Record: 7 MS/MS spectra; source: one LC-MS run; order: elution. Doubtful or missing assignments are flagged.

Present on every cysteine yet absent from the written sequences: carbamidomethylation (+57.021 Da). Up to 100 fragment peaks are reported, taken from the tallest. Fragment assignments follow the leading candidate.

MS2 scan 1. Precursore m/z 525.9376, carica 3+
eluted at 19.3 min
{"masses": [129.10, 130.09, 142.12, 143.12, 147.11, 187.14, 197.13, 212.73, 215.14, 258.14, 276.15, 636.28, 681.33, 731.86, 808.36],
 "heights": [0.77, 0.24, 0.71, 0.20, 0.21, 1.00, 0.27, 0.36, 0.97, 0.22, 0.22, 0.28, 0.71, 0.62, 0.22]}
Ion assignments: 147.11 is y1 +K; 276.15 is y2 +E; 681.33 is y12^2; 731.86 is y13^2 +T; 215.14 is b2 +IT; 129.10 is y1-H2O; 130.09 is y1-NH3; 258.14 is y2-H2O; 197.13 is b2-H2O; 187.14 is a2
Assignment: ITGTLRNEEASQEK
Est. probability: 90%
Alternative assignments: n/a
Calculated mass: 1574.7900 Da | Explained intensity: 75% | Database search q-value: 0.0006 | Precursor neutral mass: 1574.791 Da | Order taken from the database: G3-Q12

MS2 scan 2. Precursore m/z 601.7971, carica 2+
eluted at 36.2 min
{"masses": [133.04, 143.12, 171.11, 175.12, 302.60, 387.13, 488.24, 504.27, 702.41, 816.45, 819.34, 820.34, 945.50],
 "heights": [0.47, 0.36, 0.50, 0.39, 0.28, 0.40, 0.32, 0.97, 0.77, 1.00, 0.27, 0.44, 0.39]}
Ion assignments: 175.12 is y1 +R; 504.27 is y4 +TVE; 702.41 is y6 +VV; 816.45 is y7 +N; 945.50 is y8 +E; 387.13 is b3 +CPE; 133.04 is a1
Assignment: CPENVVTVER
Est. probability: 99%
Alternative assignments: n/a
Calculated mass: 1201.5761 Da | Explained intensity: 67% | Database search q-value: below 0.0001 | Precursor neutral mass: 1201.580 Da | Order taken from the database: C1-P2, T7-E9

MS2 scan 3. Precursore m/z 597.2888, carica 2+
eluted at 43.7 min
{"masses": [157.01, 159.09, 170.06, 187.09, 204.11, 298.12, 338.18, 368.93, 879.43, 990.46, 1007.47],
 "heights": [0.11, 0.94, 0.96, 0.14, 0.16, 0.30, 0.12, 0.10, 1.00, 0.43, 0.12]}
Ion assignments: 338.18 is y2 +YR; 879.43 is y7; 1007.47 is y8 +Q; 990.46 is y8-NH3; 298.12 is b2-NH3; 159.09 is Imm-W
Assignment: WQGQENIYR
Est. probability: 90%
Alternative assignments: n/a
Calculated mass: 1192.5625 Da | Explained intensity: 66% | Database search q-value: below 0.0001 | Precursor neutral mass: 1192.563 Da | Order taken from the database: G3-I7, Y8-R9

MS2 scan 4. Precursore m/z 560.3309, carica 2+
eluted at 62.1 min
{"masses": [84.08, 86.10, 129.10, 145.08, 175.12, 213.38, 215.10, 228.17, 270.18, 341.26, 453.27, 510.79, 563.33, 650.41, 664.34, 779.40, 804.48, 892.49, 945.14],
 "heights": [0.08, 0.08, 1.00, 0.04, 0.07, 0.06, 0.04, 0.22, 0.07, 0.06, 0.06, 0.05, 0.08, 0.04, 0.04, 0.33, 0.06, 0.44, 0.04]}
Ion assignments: 175.12 is y1 +R; 563.33 is y5; 779.40 is y7 +TD; 892.49 is y8 +I; 510.79 is y9^2 +K; 228.17 is b2 +VK; 341.26 is b3 +I; 84.08 is Imm-K-NH3; 86.10 is Imm-L/I
Assignment: VKITDFGIAR
Est. probability: 99%
Alternative assignments: n/a
Calculated mass: 1118.6448 Da | Explained intensity: 49% | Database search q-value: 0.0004 | Precursor neutral mass: 1118.647 Da | Order taken from the database: T4-D5, F6-A9

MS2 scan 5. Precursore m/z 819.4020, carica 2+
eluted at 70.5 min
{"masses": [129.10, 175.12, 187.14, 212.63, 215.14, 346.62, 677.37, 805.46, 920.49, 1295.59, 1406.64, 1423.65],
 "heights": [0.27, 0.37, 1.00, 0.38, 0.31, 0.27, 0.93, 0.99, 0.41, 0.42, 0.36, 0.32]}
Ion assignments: 175.12 is y1 +R; 677.37 is y6; 805.46 is y7 +K; 920.49 is y8 +D; 1295.59 is y11 +DEM; 1423.65 is y12 +Q; 215.14 is b2 +TL; 1406.64 is y12-NH3; 187.14 is a2
Assignment: TLQDEMDKGAQVFR
Est. probability: 90%
Alternative assignments: n/a
Calculated mass: 1636.7879 Da | Explained intensity: 85% | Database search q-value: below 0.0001 | Precursor neutral mass: 1636.789 Da | Order taken from the database: T1-L2, D4-M6, G9-F13

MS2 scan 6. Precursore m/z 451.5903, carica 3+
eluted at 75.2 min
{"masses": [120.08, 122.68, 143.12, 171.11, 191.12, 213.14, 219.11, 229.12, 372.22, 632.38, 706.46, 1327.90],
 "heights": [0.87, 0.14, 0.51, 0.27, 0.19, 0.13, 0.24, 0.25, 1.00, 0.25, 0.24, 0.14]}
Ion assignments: 706.46 is y6; 229.12 is b2 +LD; 120.08 is Imm-F
Assignment: LDAFAEPVHILK
Est. probability: 60%
Alternative assignments: n/a
Precursor neutral mass: 1351.749 Da

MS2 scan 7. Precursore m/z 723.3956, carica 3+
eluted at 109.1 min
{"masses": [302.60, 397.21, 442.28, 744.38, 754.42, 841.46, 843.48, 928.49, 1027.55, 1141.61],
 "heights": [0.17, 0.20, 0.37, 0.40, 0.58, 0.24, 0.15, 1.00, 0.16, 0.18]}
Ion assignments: 442.28 is y4; 754.42 is y7 +PNT; 841.46 is y8 +S; 928.49 is y9 +S; 1027.55 is y10 +V; 744.38 is b7; 1141.61 is b11; 397.21 is internal-PLAD
Assignment: LAPLADYLAVNVSSPNTPGLR
Est. probability: 90%
Alternative assignments: n/a
Calculated mass: 2167.1637 Da | Explained intensity: 91% | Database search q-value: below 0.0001 | Precursor neutral mass: 2167.165 Da | Order taken from the database: L1-Y7, L8-N11, P15-T17, P18-R21

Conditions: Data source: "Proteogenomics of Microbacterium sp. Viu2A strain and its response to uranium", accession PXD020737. Sample source (organism): Microbacterium sp. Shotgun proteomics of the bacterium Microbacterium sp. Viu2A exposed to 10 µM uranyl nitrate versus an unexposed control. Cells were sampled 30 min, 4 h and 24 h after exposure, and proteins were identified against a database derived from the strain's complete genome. Sample details: strain: Viu2A. Protein digestion was performed with trypsin. Instrument | Q Exactive HF.